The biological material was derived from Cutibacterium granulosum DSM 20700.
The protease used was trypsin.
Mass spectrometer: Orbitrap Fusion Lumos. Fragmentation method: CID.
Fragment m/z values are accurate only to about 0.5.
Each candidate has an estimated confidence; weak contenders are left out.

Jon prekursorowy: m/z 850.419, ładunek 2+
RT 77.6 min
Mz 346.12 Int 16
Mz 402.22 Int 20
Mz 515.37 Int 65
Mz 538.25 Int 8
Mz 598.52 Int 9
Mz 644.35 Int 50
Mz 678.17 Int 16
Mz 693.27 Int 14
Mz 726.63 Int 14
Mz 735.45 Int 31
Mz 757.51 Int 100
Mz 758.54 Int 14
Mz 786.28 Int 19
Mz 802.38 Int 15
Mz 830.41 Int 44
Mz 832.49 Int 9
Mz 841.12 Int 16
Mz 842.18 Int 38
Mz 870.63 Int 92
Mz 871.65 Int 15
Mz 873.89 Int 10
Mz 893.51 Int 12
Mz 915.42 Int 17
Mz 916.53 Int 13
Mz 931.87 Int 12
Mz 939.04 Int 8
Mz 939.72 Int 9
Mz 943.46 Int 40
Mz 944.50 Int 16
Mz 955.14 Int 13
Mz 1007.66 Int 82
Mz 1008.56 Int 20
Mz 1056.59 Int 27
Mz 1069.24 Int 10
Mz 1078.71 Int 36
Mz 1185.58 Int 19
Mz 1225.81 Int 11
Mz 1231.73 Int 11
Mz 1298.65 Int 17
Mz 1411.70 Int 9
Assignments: y(3) (402.22), y(4) (515.37), y(5) (644.35), y(6) (757.51), y(7) (870.63), y(8) (1007.66), y(9) (1078.71), y(10) (1225.81), y(11)^2 (678.17), y(12)^2 (735.45), b(3) (346.12), b(6) (693.27), b(7) (830.41), b(8) (943.46), b(9) (1056.59), b(10) (1185.58), b(11) (1298.65), b(12) (1411.70), y(12)-18^2 (726.63), a(7) (802.38), a(8) (915.42), y(6)+i (758.54), y(7)+i (871.65), b(8)+i (944.50), y(8)+i (1008.56)
Suggested sequence: DDDEFAHLLELLNR, probability 0.99
Elemental formula: C74H114N20O26 | Monoisotopic mass: 1698.8213 Da | Intensity explained: 80% | Bonds covered: 11 of 13 | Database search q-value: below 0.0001 | Measured neutral mass: 1698.823 Da | Order taken from the database: N13-R14